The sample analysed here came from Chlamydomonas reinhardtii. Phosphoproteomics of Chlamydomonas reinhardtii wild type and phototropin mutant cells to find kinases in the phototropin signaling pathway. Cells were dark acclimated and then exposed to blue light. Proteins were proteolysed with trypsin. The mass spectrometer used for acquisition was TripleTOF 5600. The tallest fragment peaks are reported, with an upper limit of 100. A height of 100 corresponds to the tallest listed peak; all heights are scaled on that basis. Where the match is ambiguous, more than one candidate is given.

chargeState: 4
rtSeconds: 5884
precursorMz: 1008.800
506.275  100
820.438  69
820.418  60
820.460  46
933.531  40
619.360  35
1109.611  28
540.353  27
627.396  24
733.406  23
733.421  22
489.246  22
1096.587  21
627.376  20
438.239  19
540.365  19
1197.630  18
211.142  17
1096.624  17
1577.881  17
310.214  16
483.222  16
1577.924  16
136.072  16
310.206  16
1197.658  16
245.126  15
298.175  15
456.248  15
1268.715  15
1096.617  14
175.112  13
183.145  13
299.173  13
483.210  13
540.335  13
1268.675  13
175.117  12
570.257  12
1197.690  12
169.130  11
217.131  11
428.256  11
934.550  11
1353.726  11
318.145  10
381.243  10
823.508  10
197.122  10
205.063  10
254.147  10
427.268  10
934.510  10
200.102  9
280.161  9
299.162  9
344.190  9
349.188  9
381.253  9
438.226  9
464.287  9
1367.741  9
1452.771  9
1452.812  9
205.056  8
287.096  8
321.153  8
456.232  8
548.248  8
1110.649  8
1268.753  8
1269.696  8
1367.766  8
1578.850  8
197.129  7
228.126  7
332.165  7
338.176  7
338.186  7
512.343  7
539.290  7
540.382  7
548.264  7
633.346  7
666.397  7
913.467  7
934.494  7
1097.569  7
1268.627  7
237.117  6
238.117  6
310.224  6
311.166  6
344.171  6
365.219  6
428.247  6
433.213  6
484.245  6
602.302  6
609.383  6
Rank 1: KAQVISPVNGDPFVGM[Oxidation]LETPVTSAPIVATYLSNLPAYR
Probability: 99%
Mods: oxidation on M16; Monoisotopic mass: 4031.1078 Da; Intensity explained: 50%; Protein: Photosystem I reaction center subunit XI, chloroplastic (CHLRE_12g486300v5, A8IL32); Residues: 39-76; Measured neutral mass: 4031.171 Da; Order not fixed by the main ion series: K1-V4, P7-V8, N9-D11, P12-F13, G15-A24, P25-I26, P35-A36
Ion assignments:
175.12 → y(1)
338.19 → y(2)
506.28 → y(4)
619.36 → y(5)
733.41 → y(6)
820.44 → y(7)
933.53 → y(8)
1096.59 → y(9)
1197.63 → y(10)
1268.68 → y(11)
1367.74 → y(12)
1577.88 → y(14)
427.27 → b(4)
540.35 → b(5)
627.40 → b(6)
823.51 → b(8)
1109.61 → b(11)
1353.73 → b(13)
1452.81 → b(14)
321.15 → y(2)-NH3
489.25 → y(4)-NH3
245.13 → y(4)-NH3^2
609.38 → b(6)-H2O
820.42 → b(16)-NH3^2
197.13 → int(PV)
298.18 → int(ISP)
299.17 → int(AQV)
310.21 → int(PIV)
332.17 → int(PAY)
381.25 → int(APIV)
428.26 → int(QVIS)
456.25 → int(PVTSA)
483.22 → int(PVNGD)